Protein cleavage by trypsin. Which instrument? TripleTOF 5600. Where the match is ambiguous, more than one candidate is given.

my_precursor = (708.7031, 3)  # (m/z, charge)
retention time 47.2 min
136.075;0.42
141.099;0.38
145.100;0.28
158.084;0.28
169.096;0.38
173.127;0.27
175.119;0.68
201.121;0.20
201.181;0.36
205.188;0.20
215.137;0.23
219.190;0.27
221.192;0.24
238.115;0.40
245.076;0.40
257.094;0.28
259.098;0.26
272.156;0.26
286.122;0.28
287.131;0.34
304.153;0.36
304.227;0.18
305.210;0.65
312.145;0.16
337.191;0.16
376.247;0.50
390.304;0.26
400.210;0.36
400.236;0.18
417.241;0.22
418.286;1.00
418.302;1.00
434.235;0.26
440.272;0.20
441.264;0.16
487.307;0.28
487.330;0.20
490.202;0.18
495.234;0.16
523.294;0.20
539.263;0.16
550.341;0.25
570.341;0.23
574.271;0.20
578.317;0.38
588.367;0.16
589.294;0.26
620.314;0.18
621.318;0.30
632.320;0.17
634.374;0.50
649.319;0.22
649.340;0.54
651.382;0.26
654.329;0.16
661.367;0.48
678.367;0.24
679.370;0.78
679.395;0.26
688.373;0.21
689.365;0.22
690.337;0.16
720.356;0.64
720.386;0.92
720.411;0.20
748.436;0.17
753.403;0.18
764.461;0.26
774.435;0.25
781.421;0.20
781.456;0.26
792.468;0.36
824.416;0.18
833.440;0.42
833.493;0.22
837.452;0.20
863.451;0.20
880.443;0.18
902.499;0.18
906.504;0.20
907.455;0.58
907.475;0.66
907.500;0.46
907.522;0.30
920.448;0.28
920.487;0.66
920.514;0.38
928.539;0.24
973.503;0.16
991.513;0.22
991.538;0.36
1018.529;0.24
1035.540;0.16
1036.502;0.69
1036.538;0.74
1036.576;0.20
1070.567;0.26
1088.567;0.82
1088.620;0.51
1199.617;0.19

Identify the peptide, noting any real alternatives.
#1 (itraq8)-LC(cam)TLDEPASLATMIER - 99%

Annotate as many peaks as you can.
175.119  y1
272.156  int ASL
287.131  y2-NH3
305.210  whole tag
390.304  a1
400.210  y3-NH3
417.241  y3
418.302  b1
550.341  a2
578.317  b2
632.320  y5-NH3
649.340  y5
651.382  a3
661.367  b3-H2O
679.370  b3
720.356  y6
764.461  a4
774.435  b4-H2O
792.468  b4
833.440  y7
907.475  b5
920.487  y8
973.503  y9-H2O
991.513  y9
1018.529  b6-H2O
1036.538  b6
1070.567  y10-H2O
1088.567  y10
1199.617  y11-H2O

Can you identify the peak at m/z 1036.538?
m/z 1036.538 is identified as b6, representing the first 6 residues (LCTLDE), charge 1+.

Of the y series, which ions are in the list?
y1, y3, y5, y6, y7, y8, y9 and y10.

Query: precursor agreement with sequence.
Using the theoretical m/z of 708.7043, one obtains an error of -1.6 ppm.